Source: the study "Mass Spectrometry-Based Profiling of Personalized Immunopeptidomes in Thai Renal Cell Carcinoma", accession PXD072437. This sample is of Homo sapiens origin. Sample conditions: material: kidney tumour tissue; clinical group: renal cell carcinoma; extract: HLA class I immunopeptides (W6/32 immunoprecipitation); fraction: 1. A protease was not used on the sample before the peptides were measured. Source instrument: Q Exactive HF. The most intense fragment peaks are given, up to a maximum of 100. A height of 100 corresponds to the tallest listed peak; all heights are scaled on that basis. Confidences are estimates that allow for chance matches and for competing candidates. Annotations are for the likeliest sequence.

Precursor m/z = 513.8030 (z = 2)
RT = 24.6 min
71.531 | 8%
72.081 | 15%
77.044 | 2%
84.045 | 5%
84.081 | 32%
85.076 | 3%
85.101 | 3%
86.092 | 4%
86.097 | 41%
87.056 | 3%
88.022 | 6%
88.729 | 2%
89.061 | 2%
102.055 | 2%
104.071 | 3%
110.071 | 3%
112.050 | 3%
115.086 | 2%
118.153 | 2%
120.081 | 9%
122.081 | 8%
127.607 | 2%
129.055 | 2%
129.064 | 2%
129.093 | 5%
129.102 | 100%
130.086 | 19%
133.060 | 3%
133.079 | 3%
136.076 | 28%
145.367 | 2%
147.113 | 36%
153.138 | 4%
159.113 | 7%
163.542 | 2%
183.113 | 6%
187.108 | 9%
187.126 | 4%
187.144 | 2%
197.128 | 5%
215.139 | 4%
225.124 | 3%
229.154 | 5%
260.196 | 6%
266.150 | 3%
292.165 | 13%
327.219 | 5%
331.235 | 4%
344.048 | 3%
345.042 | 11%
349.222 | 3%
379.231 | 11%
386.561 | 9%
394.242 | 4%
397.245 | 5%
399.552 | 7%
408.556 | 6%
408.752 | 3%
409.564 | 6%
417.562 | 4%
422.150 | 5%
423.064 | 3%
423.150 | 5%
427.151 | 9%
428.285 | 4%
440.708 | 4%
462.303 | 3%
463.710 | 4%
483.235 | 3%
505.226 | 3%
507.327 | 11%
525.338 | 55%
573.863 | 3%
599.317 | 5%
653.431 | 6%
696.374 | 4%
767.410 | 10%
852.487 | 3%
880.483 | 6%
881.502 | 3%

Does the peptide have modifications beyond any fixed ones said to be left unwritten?
Yes, namely cyclisation to pyroglutamate on the N-terminus.

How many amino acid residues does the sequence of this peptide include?
Residue count: 9.

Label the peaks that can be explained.
72.081 = immonium V | 84.045 = a1 | 84.081 = immonium K-NH3 | 86.097 = immonium L/I | 129.102 = y1-H2O | 130.086 = y1-NH3 | 136.076 = immonium Y | 147.113 = y1 | 183.113 = a2 | 260.196 = y2 | 266.150 = int. PPA | 327.219 = y6++ | 331.235 = y3 | 379.231 = int. PPAL | 394.242 = int. KPPA | 408.752 = y7++ | 428.285 = y4 | 525.338 = y5 | 599.317 = b5 | 653.431 = y6 | 696.374 = b6 | 767.410 = b7 | 880.483 = b8

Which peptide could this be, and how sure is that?
[-17.0265]-QVYKPPALK
Match confidence: 99%

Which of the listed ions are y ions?
y1, y2, y3, y4, y5, y6 and y7.

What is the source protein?
Zinc finger C2HC domain-containing protein 1A (ZC2HC1A, Q96GY0), residues 167 to 175.

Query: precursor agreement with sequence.
We calculate m/z 513.8028, so the error is +0.5 ppm.

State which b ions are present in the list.
b5, b6, b7 and b8.